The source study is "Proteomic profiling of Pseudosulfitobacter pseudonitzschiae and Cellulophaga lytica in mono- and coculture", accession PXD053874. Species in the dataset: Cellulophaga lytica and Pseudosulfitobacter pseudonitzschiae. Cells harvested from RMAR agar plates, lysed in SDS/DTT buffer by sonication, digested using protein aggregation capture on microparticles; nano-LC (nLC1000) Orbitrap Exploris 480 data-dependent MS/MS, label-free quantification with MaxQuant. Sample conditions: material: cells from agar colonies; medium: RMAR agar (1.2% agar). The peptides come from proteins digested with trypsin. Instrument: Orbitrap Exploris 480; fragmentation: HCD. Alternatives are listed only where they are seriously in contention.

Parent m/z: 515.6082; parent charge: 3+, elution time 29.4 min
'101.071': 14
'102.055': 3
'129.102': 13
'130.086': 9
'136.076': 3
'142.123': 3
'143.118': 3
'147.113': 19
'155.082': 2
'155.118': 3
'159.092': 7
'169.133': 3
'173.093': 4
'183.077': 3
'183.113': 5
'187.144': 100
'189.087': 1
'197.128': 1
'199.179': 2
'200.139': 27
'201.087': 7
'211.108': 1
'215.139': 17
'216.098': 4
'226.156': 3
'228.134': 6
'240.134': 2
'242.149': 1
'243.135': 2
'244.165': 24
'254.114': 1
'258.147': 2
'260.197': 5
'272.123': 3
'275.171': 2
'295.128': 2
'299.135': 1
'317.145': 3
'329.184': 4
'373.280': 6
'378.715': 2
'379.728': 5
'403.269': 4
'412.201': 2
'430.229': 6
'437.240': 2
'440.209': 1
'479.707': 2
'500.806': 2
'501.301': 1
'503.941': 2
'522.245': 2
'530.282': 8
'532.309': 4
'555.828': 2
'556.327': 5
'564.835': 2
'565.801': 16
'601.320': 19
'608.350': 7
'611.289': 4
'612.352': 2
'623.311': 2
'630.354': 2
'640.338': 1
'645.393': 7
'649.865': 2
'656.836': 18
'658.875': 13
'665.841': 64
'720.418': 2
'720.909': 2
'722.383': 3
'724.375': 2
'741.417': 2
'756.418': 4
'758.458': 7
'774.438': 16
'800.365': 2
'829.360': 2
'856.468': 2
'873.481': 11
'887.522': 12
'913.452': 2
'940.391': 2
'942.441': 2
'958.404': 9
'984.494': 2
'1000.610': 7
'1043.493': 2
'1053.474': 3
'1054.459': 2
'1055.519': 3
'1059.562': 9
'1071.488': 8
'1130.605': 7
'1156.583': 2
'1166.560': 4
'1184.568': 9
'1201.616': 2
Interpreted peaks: 147.113 = y1+, 260.197 = y2+, 373.280 = y3+, 187.144 = y3++, 758.458 = y6+, 379.728 = y6++, 873.481 = y7+, 437.240 = y7++, 1059.562 = y8+, 530.282 = y8++, 1130.605 = y9+, 565.801 = y9++, 601.320 = y10++, 665.841 = y11++, 722.383 = y12++, 215.139 = b2+, 129.102 = y1-H2O+, 130.086 = y1-NH3+, 741.417 = y6-NH3+, 656.836 = y11-H2O++, 197.128 = b2-H2O+, 173.093 = int EA-CO, 183.077 = int EA-H2O, 201.087 = int EA, 243.135 = int IE, 254.114 = int EAA-H2O, 272.123 = int EAA, 102.055 = imm E, 159.092 = imm W
Likeliest peptide: TIEAAWDNRDLLK
Confidence in the match: very strong
Molecular formula: C68H109N19O22; Error: +2.1 ppm; Share of listed intensity explained: 55%; Bond coverage: 10 of 12; Protein: 2,3,4,5-tetrahydropyridine-2,6-dicarboxylate N-succinyltransferase (Celly_0077, F0RFH0); Residues: 7-19; Protein's organism: Cellulophaga lytica; Observed mass: 1543.803 Da
Probable second peptide in the scan: NLTSQLIEIEKQK [z=3] - 228.134 = b2+, 275.171 = y2+, 329.184 = b3+, 403.269 = y3+, 532.309 = y4+, 645.393 = y5+, 774.438 = y6+, 887.522 = y7+, 1000.610 = y8+